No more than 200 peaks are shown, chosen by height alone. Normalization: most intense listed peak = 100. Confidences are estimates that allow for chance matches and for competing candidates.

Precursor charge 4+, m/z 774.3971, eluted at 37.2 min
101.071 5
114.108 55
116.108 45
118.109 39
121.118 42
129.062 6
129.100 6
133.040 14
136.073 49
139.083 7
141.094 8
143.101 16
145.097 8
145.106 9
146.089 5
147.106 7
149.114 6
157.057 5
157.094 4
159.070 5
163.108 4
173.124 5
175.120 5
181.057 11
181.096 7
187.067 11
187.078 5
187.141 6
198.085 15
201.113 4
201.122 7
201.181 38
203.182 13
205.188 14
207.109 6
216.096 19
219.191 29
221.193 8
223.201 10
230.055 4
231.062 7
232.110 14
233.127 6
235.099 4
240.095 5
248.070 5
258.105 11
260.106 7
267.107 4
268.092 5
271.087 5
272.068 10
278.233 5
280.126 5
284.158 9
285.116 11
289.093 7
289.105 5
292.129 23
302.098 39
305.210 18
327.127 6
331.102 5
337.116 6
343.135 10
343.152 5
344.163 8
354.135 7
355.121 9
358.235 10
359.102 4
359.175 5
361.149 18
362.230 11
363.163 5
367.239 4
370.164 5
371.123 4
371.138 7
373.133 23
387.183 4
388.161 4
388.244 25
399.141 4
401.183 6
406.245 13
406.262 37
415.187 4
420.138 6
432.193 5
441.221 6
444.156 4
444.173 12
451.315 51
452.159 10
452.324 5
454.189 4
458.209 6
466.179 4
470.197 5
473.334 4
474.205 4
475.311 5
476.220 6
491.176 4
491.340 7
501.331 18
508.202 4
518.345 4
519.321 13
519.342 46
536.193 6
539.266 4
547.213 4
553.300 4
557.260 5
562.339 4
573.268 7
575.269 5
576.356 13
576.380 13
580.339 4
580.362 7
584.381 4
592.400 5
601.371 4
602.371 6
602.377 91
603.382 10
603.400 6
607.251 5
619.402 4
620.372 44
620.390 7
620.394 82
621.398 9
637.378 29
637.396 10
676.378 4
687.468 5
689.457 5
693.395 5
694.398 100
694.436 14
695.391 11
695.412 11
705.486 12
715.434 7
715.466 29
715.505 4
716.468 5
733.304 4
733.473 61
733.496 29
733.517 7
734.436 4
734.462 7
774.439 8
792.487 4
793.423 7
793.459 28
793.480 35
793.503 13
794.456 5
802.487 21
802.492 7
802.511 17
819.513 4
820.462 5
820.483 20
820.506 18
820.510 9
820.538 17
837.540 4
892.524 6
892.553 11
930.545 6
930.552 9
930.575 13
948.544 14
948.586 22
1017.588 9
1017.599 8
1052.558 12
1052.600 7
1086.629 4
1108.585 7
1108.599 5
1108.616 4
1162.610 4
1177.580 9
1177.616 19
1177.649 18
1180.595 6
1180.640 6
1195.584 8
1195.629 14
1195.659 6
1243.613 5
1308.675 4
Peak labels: [(101.071, "immonium Q"), (114.108, "reporter"), (116.108, "reporter"), (118.109, "reporter"), (121.118, "reporter"), (136.073, "immonium Y"), (198.085, "internal SQ-H2O"), (201.122, "internal IS"), (216.096, "internal SQ"), (231.062, "internal DD"), (232.110, "internal C[Carbamidomethyl]V-CO"), (248.070, "internal C[Carbamidomethyl]S"), (260.106, "internal C[Carbamidomethyl]V"), (292.129, "internal YQ"), (302.098, "internal ADD"), (305.210, "tag ion"), (359.175, "internal C[Carbamidomethyl]VV"), (363.163, "internal AYQ"), (373.133, "internal ADDA"), (387.183, "internal SLAD"), (388.161, "internal QC[Carbamidomethyl]V"), (406.262, "b1"), (432.193, "internal C[Carbamidomethyl]SLA"), (451.315, "y1"), (452.159, "internal YQC[Carbamidomethyl]"), (491.340, "a2"), (501.331, "b2-H2O"), (519.342, "b2"), (562.339, "y2-H2O"), (580.362, "y2"), (592.400, "a3"), (602.377, "b3-H2O"), (603.382, "b3-H2O isotope"), (620.394, "b3"), (621.398, "b3 isotope"), (637.378, "y3"), (694.398, "y4"), (715.466, "b4-H2O"), (716.468, "b4-H2O isotope"), (733.473, "b4"), (793.480, "y5"), (802.492, "b5-H2O"), (820.510, "b5"), (892.553, "y6"), (930.552, "b6-H2O"), (1052.558, "y7"), (1108.585, "b7"), (1162.610, "y8-H2O"), (1177.616, "b8-H2O"), (1180.640, "y8"), (1195.629, "b8")]
Assignment: [iTRAQ8plex]-TLTISQC[Carbamidomethyl]SLADDAAYQC[Carbamidomethyl]VVGGEK[iTRAQ8plex] [0.99]
Modified residues: an iTRAQ 8-plex tag on the N-terminus, carbamidomethylation on C7, carbamidomethylation on C17 and an iTRAQ 8-plex tag on K23; Elemental formula: C117[13C]14H216N34[15N]2O45S2; Monoisotopic mass: 3093.5572 Da; Error: +0.7 ppm; Species: Felis catus; Measured neutral mass: 3093.559 Da

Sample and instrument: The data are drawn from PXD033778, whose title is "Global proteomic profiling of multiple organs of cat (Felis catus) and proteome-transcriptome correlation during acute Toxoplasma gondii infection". The sample originates from Felis catus. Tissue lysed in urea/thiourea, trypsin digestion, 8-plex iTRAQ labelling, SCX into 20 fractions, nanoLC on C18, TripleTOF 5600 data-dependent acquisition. Sample details: time: 7 days post-infection. Protease for the digest: trypsin. Instrument | TripleTOF 5600.